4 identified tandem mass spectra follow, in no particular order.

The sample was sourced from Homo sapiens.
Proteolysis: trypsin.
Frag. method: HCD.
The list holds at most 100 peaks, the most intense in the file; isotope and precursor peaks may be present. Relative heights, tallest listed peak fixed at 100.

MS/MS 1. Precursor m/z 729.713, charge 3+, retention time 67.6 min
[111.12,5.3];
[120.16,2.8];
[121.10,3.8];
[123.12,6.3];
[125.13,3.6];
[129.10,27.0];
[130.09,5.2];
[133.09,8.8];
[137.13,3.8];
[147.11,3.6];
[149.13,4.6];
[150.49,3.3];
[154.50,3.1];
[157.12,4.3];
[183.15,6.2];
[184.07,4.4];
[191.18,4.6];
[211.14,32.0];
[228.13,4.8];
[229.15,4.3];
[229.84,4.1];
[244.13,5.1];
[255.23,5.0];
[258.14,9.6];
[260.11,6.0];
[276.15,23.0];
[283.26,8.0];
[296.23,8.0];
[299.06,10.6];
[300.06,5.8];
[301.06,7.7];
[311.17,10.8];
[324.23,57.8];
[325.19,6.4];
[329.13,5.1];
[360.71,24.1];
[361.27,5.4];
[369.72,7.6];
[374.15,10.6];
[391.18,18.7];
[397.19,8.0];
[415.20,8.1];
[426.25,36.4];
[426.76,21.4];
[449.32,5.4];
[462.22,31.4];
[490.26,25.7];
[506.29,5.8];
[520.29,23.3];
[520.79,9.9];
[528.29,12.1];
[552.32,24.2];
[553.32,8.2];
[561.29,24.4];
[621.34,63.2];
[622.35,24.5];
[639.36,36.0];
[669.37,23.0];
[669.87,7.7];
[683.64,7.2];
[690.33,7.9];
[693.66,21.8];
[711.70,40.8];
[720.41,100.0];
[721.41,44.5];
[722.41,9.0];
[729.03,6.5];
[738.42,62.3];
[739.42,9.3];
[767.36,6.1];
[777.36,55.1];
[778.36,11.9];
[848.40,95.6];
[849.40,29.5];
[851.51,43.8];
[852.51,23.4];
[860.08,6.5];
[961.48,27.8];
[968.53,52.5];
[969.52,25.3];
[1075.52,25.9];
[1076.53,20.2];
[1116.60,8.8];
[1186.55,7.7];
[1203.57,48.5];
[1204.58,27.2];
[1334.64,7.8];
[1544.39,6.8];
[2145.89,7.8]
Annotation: y(1)-H2O 129.10 | y(1)-NH3 130.09 | y(1) 147.11 | y(2)-H2O 258.14 | int. MGA 260.11 | y(2) 276.15 | y(3)-NH3 374.15 | y(3) 391.18 | y(4) 462.22 | int. PMSVL 528.29 | y(5) 561.29 | y(6) 690.33 | y(7) 777.36 | y(7) 13C 778.36 | y(8) 848.40 | y(8) 13C 849.40 | y(9) 961.48 | y(10) 1075.52 | y(12)-NH3 1186.55 | y(12) 1203.57 | y(12) 13C 1204.58 | y(13) 1334.64
Leading candidate: (ac)-LGIPMSVLMGANIASEVADEK (probable, 90%)
Bond coverage: 12 of 20
Taxon: Homo sapiens

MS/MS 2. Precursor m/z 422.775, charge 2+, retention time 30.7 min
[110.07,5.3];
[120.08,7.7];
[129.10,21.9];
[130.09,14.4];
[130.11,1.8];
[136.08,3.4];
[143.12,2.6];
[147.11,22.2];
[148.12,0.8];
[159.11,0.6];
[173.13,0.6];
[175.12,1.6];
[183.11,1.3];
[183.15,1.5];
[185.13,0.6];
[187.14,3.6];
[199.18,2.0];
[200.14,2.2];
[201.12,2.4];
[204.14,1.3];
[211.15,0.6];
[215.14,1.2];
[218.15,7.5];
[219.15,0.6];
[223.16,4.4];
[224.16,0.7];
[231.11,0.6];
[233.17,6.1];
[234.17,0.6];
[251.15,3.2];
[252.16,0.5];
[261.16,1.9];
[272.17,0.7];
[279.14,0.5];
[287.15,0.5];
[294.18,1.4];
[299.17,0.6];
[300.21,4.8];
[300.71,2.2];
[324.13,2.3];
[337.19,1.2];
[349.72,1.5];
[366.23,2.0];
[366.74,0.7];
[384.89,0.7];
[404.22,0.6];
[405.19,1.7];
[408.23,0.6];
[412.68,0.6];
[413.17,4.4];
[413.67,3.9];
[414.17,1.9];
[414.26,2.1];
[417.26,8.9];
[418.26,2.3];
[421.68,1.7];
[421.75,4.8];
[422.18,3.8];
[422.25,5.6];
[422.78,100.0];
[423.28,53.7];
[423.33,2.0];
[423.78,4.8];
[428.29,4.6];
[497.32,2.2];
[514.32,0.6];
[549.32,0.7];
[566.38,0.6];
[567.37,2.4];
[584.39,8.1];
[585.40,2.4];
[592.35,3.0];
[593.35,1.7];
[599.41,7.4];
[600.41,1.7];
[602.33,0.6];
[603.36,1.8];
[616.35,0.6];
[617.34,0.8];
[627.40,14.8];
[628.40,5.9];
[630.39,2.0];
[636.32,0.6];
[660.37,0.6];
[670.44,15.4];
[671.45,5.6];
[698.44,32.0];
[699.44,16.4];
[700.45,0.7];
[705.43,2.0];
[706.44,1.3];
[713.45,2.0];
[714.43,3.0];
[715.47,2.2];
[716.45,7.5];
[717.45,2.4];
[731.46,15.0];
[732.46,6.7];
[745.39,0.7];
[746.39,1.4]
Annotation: imm(F) 120.08 | y(1)-H2O 129.10 | y(1)-NH3 130.09 | y(1)-H2O 13C 130.11 | y(1) 147.11 | y(1) 13C 148.12 | int. PL-CO 183.15 | int. LA 185.13 | y(2)-H2O 200.14 | y(2)-NH3 201.12 | int. PL 211.15 | y(2) 218.15 | y(2) 13C 219.15 | a(2) 233.17 | a(2) 13C 234.17 | b(2) 261.16 | b(6)++ 349.72 | y(6)++ 366.23 | y(6)++ 13C 366.74 | precursor-NH3++ 414.26 | b(3) 417.26 | b(3) 13C 418.26 | precursor++ 422.78 | precursor++ 13C 423.28 | precursor++ 13C2 423.78 | y(4) 428.29 | b(4) 514.32 | y(5)-NH3 567.37 | y(5) 584.39 | a(5) 599.41 | a(5) 13C 600.41 | b(5) 627.40 | b(5) 13C 628.40 | a(6) 670.44 | a(6) 13C 671.45 | b(6) 698.44 | b(6) 13C 699.44 | b(6) 13C2 700.45 | y(6)-NH3 714.43 | y(6) 731.46 | y(6) 13C 732.46
Leading candidate: LFRPLAK (secure, 99%)
Bond coverage: 6 of 6
Taxon: Homo sapiens

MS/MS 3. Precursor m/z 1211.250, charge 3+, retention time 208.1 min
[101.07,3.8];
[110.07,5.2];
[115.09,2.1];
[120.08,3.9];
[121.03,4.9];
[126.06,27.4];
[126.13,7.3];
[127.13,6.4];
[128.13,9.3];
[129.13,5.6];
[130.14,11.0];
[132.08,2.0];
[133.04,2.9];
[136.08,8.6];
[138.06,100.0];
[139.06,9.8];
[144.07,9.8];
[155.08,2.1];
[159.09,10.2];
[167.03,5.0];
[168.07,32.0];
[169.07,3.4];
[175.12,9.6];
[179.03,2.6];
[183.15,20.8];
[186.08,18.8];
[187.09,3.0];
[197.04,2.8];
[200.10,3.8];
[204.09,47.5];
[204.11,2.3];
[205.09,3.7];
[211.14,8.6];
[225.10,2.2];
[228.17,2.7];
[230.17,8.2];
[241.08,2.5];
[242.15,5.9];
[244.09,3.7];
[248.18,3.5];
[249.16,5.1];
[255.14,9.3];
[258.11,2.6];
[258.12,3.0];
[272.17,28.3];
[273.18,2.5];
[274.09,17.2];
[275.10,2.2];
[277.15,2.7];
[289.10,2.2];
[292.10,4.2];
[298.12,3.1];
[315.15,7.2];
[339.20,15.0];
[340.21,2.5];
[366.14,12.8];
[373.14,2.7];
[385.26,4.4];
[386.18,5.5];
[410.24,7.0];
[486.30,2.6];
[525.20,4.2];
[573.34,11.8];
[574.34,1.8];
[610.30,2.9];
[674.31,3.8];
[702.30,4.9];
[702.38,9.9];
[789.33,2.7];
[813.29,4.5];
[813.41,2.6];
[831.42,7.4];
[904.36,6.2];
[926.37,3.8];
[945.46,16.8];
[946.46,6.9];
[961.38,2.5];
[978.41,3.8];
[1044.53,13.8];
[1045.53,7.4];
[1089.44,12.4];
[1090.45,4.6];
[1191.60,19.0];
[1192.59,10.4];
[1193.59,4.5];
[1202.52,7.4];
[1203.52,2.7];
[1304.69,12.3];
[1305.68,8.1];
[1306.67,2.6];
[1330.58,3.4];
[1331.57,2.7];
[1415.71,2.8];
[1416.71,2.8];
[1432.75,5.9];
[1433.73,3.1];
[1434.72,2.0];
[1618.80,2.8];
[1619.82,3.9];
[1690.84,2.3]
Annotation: imm(Q) 101.07 | imm(H) 110.07 | imm(F) 120.08 | imm(C(cam)) 133.04 | imm(Y) 136.08 | imm(W) 159.09 | y(1) 175.12 | a(2) 249.16 | y(2)-NH3 255.14 | y(2) 272.17 | y(2) 13C 273.18 | b(2) 277.15 | int. C(cam)GA 289.10 | int. PIQ 339.20 | int. PIQ 13C 340.21 | int. NEE 373.14 | y(3) 385.26 | int. QAW 386.18 | int. PIQA 410.24 | y(4) 486.30 | y(5) 573.34 | y(5) 13C 574.34 | a(6) 674.31 | b(6) 702.30 | y(6) 702.38 | b(7) 789.33 | y(7)-H2O 813.41 | y(7) 831.42 | b(8) 904.36 | y(8) 945.46 | y(8) 13C 946.46 | b(9) 961.38 | y(9) 1044.53 | y(9) 13C 1045.53 | b(10) 1089.44 | b(10) 13C 1090.45 | y(10) 1191.60 | y(10) 13C 1192.59 | y(10) 13C2 1193.59 | b(11) 1202.52 | b(11) 13C 1203.52 | y(11) 1304.69 | y(11) 13C 1305.68 | b(12) 1330.58 | b(12) 13C 1331.57 | y(12)-NH3 1415.71 | y(12)-NH3 13C 1416.71 | y(12) 1432.75
Leading candidate: YLC(cam)GAHSDGQLQEGSPIQAWQLFVNEESTIPR via the M+1 peak (probable, 85%); alternatively YLC(cam)GAHSDGQLQEGSPIQAWQ(deam)LFVNEESTIPR (outside chance, 5%)
The extra dalton could be deamidation or an isotope peak.
Bond coverage: 20 of 31
Taxon: Homo sapiens

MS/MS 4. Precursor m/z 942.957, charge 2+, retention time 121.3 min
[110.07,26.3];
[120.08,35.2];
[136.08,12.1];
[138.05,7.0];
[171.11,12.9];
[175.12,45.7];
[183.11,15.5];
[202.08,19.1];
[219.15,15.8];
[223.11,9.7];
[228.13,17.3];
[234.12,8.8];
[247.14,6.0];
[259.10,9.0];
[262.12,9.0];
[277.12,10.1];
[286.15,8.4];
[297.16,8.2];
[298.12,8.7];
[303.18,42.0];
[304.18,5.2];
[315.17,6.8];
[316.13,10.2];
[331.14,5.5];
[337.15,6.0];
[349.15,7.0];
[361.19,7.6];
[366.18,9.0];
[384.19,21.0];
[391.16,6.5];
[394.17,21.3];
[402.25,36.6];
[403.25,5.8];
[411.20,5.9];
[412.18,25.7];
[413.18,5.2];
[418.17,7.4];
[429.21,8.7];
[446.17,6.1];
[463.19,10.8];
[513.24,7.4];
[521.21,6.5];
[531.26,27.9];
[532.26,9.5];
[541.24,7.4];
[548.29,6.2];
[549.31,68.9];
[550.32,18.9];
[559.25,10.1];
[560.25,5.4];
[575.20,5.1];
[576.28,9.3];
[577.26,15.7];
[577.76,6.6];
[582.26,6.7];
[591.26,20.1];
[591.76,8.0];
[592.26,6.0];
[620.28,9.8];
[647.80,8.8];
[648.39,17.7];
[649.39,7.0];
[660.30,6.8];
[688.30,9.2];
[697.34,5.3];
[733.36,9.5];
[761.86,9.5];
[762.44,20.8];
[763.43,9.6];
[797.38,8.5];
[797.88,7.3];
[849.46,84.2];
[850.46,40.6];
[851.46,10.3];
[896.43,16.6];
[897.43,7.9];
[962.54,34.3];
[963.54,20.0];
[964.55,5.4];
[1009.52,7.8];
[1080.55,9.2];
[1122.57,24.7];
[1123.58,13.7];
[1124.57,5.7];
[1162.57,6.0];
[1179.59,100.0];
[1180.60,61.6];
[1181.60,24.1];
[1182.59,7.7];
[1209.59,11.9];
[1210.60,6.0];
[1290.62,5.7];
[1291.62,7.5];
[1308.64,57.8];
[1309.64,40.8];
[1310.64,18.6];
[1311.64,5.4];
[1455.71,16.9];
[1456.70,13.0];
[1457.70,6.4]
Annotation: imm(F) 120.08 | b(2) 171.11 | y(1) 175.12 | int. SN 202.08 | int. VF-CO 219.15 | b(3) 228.13 | int. NF-CO 234.12 | int. VF 247.14 | int. GSN 259.10 | int. NF 262.12 | int. FE 277.12 | y(2)-NH3 286.15 | b(4)-H2O 297.16 | y(2) 303.18 | y(2) 13C 304.18 | b(4) 315.17 | int. GGSN 316.13 | int. GC(cam)I 331.14 | int. SNF 349.15 | int. NVF 361.19 | int. NFE 391.16 | y(3) 402.25 | y(3) 13C 403.25 | b(5)-H2O 411.20 | b(5)-NH3 412.18 | b(5)-NH3 13C 413.18 | b(5) 429.21 | a(6) 548.29 | y(4) 549.31 | y(4) 13C 550.32 | b(6)-NH3 559.25 | b(6)-NH3 13C 560.25 | b(6) 576.28 | y(5) 648.39 | y(5) 13C 649.39 | b(7)-NH3 688.30 | y(7) 849.46 | y(7) 13C 850.46 | y(7) 13C2 851.46 | y(8) 962.54 | y(8) 13C 963.54 | y(8) 13C2 964.55 | y(9) 1122.57 | y(9) 13C 1123.58 | y(9) 13C2 1124.57 | y(10)-NH3 1162.57 | y(10) 1179.59 | y(10) 13C 1180.60 | y(10) 13C2 1181.60 | y(10) 13C3 1182.59 | y(11)-H2O 1290.62 | y(11)-NH3 1291.62 | y(11) 1308.64 | y(11) 13C 1309.64 | y(11) 13C2 1310.64 | y(11) 13C3 1311.64 | y(12) 1455.71 | y(12) 13C 1456.70 | y(12) 13C2 1457.70
Leading candidate: LGGSNFEGC(cam)ISNVFVQR via the M+1 peak (probable, 90%)
Bond coverage: 14 of 16
Taxon: Homo sapiens